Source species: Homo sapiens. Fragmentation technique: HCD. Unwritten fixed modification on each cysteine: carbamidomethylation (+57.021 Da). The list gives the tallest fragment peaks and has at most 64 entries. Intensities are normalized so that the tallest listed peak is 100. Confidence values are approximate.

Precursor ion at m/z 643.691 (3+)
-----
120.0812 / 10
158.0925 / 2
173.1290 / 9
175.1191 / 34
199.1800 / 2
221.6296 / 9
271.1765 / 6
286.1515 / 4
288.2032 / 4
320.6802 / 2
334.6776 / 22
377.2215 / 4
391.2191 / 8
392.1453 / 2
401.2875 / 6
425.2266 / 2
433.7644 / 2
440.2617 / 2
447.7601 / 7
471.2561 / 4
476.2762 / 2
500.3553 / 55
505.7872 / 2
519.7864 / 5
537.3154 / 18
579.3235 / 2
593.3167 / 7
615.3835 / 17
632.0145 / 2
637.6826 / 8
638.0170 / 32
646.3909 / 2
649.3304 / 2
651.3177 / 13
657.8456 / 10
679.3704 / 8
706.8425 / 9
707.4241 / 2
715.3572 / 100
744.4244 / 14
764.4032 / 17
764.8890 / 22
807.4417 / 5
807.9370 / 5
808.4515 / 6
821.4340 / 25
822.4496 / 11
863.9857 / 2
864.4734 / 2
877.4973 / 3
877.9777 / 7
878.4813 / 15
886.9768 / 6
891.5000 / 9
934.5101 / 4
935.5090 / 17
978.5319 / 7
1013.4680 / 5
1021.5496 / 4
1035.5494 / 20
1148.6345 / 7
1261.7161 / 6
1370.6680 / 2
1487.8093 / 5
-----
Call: RERPELLGSFEDVLIR
Probability correct: 99%
Modified residues: none | Elemental formula: C85H141N25O26 | From protein: EF-hand calcium-binding domain-containing protein 4A (CRACR2B, Q8N4Y2) | Protein's organism: Homo sapiens
Peak identities:
175.12 y1
288.20 y2
401.29 y3
500.36 y4
615.38 y5
744.42 y6
891.50 y7
978.53 y8
1035.55 y9
1148.63 y10
1261.72 y11
1487.81 y13
886.98 y15²⁺
286.15 b2
221.63 b3²⁺
334.68 b5²⁺
391.22 b6²⁺
447.76 b7²⁺
476.28 b8²⁺
519.79 b9²⁺
593.32 b10²⁺
657.85 b11²⁺
715.36 b12²⁺
764.89 b13²⁺
821.43 b14²⁺
877.98 b15²⁺
158.09 y1-NH3
271.18 y2-NH3
425.23 b3-NH3
651.32 b5-NH3
764.40 b6-NH3
877.50 b7-NH3
934.51 b8-NH3
1021.55 b9-NH3
649.33 b11-NH3²⁺
706.84 b12-NH3²⁺
637.68 p-H2O³⁺
638.02 p-NH3³⁺
392.15 internal FED
120.08 Imm-F